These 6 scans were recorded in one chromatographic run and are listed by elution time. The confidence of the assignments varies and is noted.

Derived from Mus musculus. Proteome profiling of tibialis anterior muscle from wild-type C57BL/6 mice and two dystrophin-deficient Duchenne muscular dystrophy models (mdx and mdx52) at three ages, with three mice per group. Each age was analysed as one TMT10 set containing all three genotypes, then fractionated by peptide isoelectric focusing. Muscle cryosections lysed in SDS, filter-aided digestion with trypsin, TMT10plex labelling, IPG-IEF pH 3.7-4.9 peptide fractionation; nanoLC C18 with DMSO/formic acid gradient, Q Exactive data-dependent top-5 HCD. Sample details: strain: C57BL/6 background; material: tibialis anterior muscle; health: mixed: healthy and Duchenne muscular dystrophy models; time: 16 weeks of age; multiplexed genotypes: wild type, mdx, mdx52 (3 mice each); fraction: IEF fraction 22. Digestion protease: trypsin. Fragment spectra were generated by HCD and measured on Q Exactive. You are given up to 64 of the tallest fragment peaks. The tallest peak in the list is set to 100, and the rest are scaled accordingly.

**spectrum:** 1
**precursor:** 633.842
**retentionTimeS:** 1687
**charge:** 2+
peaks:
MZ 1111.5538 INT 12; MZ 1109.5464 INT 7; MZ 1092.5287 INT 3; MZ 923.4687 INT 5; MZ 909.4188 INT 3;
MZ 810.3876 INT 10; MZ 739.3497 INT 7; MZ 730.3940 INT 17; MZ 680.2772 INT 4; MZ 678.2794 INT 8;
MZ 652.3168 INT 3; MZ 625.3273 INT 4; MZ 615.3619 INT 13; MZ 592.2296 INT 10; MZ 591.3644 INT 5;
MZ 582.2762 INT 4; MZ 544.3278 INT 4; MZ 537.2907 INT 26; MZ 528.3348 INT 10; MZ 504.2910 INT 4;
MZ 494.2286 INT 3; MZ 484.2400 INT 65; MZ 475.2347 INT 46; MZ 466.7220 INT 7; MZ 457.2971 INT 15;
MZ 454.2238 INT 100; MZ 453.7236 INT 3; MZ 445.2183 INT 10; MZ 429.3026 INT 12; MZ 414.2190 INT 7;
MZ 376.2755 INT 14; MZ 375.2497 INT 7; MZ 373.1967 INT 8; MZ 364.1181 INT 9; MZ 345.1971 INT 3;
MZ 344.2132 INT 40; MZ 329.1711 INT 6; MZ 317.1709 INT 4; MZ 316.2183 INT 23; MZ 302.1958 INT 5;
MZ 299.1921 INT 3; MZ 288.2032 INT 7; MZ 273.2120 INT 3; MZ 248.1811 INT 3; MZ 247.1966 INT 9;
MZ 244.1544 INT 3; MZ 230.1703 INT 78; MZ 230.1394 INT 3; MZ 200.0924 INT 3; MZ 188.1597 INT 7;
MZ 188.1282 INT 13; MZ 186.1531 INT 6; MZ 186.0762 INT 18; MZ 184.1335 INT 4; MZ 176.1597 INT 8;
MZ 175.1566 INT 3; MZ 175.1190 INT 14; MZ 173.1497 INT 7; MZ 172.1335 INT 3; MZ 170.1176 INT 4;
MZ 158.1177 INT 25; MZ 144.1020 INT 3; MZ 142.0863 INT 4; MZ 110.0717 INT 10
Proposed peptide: (tmt)-NLADSPQHR
Certainty: 0.90
Elemental formula: C50[13C]4H88N17[15N]O17
Theoretical neutral mass: 1265.6679 Da
Observed mass: 1265.669 Da
Peak identities:
ion	m/z
y1	175.1190
y4	537.2907
y6	739.3497
y7	810.3876
y8	923.4687
b1	344.2132
b2	457.2971
b3	528.3348
b5	730.3940
y8-NH3(2+)	453.7236
a1	316.2183
a2	429.3026
parent-NH3(2+)	625.3273
imm. H	110.0717
tag ion	230.1703

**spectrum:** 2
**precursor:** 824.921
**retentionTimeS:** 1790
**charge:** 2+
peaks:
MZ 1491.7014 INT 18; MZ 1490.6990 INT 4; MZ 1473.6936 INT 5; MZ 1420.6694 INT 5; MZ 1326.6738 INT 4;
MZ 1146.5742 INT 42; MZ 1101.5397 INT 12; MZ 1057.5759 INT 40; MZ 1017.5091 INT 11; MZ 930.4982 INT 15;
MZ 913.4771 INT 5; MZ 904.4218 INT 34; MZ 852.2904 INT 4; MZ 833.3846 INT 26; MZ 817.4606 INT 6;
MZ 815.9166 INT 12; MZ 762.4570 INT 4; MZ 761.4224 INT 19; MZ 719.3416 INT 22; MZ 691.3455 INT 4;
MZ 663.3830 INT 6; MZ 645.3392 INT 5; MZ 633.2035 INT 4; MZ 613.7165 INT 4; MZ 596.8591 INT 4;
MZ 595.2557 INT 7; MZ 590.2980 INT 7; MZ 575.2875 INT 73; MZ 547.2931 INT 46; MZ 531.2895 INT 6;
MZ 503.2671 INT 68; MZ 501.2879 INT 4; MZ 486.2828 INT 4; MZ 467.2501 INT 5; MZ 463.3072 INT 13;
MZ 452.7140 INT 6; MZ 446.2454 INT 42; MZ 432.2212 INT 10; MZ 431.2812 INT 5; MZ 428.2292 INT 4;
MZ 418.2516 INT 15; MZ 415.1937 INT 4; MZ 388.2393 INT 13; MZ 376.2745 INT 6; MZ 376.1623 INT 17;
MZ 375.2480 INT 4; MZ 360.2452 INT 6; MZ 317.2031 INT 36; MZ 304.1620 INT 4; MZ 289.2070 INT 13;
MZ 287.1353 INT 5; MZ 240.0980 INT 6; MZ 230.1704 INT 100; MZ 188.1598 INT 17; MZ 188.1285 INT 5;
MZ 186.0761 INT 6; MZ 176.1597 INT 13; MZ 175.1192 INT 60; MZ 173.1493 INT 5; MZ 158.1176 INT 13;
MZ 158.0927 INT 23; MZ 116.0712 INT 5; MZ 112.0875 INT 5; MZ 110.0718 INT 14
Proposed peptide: (tmt)-SADSENALTVQER
Certainty: 0.99
Elemental formula: C64[13C]4H114N19[15N]O27
Theoretical neutral mass: 1647.8267 Da
Observed mass: 1647.827 Da
Peak identities:
ion	m/z
y1	175.1192
y2	304.1620
y3	432.2212
y4	531.2895
y8	930.4982
y10	1146.5742
b1	317.2031
b2	388.2393
b3	503.2671
b4	590.2980
b5	719.3416
b6	833.3846
b7	904.4218
b8	1017.5091
y1-NH3	158.0927
y2-NH3	287.1353
y3-NH3	415.1937
y8-NH3	913.4771
a1	289.2070
a2	360.2452
a5	691.3455
parent-H2O(2+)	815.9166
imm. R-NH3	112.0875
tag ion	230.1704

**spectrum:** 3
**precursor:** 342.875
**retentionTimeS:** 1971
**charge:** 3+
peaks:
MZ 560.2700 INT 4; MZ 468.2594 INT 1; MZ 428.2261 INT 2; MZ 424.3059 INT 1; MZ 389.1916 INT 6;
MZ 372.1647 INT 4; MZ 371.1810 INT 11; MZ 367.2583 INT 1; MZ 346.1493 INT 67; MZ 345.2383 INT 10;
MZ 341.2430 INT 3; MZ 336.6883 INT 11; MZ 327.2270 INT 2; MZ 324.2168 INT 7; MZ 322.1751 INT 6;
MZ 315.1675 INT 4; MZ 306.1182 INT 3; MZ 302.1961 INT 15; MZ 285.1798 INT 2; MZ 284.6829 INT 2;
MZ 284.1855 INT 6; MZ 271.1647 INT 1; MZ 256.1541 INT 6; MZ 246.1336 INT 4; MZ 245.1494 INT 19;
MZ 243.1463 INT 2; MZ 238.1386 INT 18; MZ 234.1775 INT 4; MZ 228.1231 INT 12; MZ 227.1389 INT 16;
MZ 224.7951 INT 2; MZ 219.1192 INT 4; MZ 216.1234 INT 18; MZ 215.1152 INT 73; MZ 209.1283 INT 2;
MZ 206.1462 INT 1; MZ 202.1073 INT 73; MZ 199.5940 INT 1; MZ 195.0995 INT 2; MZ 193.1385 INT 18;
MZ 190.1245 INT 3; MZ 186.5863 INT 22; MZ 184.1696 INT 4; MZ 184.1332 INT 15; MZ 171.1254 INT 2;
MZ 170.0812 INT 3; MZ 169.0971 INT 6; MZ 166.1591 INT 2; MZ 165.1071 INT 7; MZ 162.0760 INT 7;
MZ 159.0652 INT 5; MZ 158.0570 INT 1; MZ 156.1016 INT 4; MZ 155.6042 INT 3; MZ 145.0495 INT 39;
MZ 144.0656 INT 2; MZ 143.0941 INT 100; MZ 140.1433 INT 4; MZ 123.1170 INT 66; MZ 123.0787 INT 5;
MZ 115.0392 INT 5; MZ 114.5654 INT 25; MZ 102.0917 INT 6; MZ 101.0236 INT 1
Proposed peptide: not identified
Observed mass: 1025.603 Da

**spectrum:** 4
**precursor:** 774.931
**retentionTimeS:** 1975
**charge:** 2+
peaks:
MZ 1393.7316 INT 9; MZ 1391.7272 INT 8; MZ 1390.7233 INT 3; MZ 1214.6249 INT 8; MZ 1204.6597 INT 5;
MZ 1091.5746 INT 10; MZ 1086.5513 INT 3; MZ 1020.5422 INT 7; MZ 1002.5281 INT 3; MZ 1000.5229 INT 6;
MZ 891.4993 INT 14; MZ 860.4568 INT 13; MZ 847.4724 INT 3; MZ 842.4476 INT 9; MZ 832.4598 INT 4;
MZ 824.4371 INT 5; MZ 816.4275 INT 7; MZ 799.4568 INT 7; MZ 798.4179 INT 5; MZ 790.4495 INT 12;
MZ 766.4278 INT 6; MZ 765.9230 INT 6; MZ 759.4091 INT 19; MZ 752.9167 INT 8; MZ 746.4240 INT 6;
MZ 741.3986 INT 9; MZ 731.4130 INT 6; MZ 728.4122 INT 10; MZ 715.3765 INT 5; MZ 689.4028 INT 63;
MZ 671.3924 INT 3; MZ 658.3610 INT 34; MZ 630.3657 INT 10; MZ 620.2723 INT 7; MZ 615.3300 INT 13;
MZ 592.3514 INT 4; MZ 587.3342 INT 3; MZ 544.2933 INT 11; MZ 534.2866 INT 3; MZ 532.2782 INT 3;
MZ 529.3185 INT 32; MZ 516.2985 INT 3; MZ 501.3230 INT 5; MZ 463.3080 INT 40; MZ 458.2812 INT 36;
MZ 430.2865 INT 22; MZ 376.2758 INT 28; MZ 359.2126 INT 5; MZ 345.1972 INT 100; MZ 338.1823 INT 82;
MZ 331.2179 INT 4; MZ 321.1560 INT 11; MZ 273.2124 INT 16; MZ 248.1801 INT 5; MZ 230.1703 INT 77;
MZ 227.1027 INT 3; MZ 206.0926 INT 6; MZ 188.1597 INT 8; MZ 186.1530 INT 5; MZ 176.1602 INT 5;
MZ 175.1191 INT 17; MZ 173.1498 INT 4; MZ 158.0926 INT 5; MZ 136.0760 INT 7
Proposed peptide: (tmt)-DIAETTPESK(tmt)
Certainty: 0.99
Elemental formula: C61[13C]8H115N13[15N]2O24
Theoretical neutral mass: 1547.8448 Da
Observed mass: 1547.847 Da
Peak identities:
ion	m/z
y1	376.2758
y2	463.3080
y3	592.3514
y4	689.4028
y5	790.4495
y6	891.4993
y7	1020.5422
y8	1091.5746
y9	1204.6597
b1	345.1972
b2	458.2812
b3	529.3185
b4	658.3610
b5	759.4091
b6	860.4568
b8	1086.5513
y4-H2O	671.3924
y7-H2O	1002.5281
b5-H2O	741.3986
b6-H2O	842.4476
a2	430.2865
a3	501.3230
a4	630.3657
a5	731.4130
a6	832.4598
parent-H2O(2+)	765.9230
internal PE	227.1027
tag ion	230.1703
parent-H2O(2+) M+1	766.4278

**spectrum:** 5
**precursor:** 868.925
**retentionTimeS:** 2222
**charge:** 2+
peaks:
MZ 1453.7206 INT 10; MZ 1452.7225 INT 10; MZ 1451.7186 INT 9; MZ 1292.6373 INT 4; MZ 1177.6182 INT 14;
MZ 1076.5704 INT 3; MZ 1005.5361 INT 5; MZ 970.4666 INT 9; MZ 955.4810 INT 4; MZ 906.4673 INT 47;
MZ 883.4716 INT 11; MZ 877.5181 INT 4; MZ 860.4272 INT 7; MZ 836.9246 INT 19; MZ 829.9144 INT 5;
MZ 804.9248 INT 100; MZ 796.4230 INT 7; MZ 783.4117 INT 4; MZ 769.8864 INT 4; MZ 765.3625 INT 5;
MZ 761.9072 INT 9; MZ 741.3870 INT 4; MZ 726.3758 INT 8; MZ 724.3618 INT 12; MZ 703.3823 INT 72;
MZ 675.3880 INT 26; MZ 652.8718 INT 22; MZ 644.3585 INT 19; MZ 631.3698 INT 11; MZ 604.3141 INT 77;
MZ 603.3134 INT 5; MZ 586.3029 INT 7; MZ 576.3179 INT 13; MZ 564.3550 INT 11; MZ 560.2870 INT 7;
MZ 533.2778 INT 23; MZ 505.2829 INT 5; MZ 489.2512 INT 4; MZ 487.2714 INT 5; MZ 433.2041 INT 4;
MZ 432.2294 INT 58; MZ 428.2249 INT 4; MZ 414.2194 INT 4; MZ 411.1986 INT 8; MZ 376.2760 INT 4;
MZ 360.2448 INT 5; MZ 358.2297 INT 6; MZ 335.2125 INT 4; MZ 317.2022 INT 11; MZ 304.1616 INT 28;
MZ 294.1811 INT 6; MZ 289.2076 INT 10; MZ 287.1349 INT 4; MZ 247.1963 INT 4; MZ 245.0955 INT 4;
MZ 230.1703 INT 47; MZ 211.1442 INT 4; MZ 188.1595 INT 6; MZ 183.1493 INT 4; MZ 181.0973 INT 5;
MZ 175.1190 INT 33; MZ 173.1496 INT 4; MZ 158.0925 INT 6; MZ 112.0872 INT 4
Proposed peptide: (tmt)-SDTAVPM(ox)PLM(ox)EER
Certainty: 0.99
Elemental formula: C69[13C]4H122N17[15N]O26S2
Theoretical neutral mass: 1735.8324 Da
Observed mass: 1735.835 Da
Peak identities:
ion	m/z
y1	175.1190
y2	304.1616
y3	433.2041
b1	317.2022
b2	432.2294
b3	533.2778
b4	604.3141
b5	703.3823
y1-NH3	158.0925
y2-NH3	287.1349
y6-CH4SO	726.3758
y8-CH4SO	970.4666
b2-H2O	414.2194
b4-H2O	586.3029
b7-CH4SO	883.4716
a1	289.2076
a3	505.2829
a4	576.3179
a5	675.3880
parent-CH4SO(2+)	836.9246
imm. R-NH3	112.0872
tag ion	230.1703

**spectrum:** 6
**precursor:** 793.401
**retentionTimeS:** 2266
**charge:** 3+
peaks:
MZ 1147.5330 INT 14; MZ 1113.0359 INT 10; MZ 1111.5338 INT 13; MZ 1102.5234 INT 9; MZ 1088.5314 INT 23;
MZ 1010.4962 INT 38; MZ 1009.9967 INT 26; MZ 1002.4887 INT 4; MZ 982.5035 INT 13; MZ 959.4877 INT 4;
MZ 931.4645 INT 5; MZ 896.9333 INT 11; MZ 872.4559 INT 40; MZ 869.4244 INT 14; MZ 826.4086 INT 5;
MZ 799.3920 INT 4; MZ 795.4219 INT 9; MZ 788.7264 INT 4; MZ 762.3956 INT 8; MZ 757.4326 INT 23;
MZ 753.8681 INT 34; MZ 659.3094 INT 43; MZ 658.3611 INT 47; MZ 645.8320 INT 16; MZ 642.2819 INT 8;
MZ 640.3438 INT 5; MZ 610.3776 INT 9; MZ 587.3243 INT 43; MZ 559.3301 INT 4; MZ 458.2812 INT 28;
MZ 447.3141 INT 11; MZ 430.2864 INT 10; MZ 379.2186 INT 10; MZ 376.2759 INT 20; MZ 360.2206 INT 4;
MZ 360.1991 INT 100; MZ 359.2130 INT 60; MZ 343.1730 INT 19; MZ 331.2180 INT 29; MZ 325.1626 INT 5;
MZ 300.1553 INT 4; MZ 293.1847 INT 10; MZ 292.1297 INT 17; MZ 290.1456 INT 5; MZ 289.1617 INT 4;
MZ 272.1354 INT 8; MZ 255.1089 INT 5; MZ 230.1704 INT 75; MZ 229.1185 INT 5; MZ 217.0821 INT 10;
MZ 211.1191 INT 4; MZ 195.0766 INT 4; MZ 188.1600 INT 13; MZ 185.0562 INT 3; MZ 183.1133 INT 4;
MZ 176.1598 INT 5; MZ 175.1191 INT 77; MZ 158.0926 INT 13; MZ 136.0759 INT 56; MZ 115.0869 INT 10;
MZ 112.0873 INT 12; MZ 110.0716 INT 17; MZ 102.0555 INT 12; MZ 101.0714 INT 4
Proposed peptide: (tmt)-EVEAVDSEYQLARPSDANR
Certainty: 0.99
Elemental formula: C97[13C]4H161N28[15N]O37
Theoretical neutral mass: 2377.1713 Da
Observed mass: 2377.181 Da
Peak identities:
ion	m/z
y1	175.1191
y2	289.1617
y3	360.1991
y6	659.3094
y11(2+)	645.8320
y13(2+)	753.8681
y18(2+)	1010.4962
b1	359.2130
b2	458.2812
b3	587.3243
b4	658.3611
b5	757.4326
b6	872.4559
b7	959.4877
b8	1088.5314
b16(2+)	1009.9967
y1-NH3	158.0926
y2-NH3	272.1354
y3-NH3	343.1730
y6-NH3	642.2819
y8-NH3	869.4244
y9-NH3	982.5035
a1	331.2180
a2	430.2864
a3	559.3301
internal SE	217.0821
internal VE	229.1185
internal YQ	292.1297
internal VEA	300.1553
imm. Q	101.0714
imm. E	102.0555
imm. R-NH3	112.0873
imm. Y	136.0759
tag ion	230.1704